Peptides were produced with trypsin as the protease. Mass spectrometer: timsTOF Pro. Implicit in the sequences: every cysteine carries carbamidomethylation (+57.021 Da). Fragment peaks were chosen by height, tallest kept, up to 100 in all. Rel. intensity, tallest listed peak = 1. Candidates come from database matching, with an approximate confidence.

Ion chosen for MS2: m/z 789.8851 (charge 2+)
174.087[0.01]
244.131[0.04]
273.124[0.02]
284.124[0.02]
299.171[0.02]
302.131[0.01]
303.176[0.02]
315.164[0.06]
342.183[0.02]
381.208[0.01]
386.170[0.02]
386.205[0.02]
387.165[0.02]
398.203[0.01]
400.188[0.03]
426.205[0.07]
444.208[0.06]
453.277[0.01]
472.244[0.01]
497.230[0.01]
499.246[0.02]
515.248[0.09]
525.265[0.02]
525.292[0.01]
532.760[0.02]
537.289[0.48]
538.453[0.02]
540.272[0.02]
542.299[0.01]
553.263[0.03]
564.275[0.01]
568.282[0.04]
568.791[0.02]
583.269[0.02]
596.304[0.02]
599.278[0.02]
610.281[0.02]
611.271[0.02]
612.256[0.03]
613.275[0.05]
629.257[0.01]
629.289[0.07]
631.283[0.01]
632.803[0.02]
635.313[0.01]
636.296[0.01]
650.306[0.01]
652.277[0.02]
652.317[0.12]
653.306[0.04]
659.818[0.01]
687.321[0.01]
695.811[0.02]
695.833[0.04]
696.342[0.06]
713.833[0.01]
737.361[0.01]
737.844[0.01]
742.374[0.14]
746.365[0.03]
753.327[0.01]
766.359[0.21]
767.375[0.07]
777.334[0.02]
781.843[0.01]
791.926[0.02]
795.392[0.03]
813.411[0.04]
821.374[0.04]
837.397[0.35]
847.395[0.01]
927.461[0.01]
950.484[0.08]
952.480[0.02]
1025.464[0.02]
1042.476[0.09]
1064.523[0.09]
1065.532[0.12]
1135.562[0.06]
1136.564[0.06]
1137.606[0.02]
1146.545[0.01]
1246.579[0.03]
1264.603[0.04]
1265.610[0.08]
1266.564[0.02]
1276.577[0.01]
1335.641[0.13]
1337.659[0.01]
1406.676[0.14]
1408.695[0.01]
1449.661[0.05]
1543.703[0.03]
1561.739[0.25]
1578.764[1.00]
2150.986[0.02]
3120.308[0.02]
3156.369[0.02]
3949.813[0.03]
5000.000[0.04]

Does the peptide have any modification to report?
No, none.

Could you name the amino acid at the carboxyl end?
Arginine (R)

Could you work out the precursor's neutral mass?
First m/z − 1.00728, then × 2: 1577.756 Da.

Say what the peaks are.
b3	244.131
internal-ANL	299.171
y3	303.176
b4	315.164
internal-AEAN	386.170
b5	444.208
b6-H2O	497.230
b6	515.248
y10++	532.760
y5	537.289
y11++	568.282
b7-H2O	611.271
b7-NH3	612.256
b7	629.289
y12++	632.803
y6	652.317
y13-NH3++	659.818
b8	742.374
y7	766.359
b9-H2O	795.392
b9	813.411
y8	837.397
b10	927.461
y9	950.484
b11-NH3	1025.464
b11	1042.476
y10	1064.523
y11	1135.562
y11 13C	1136.564
y12-H2O	1246.579
y12	1264.603
b13	1276.577
y13	1335.641
y14	1406.676
p	1578.764

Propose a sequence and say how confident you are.
* TAAAEANLANDPHAGR (0.99)

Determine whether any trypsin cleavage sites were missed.
No.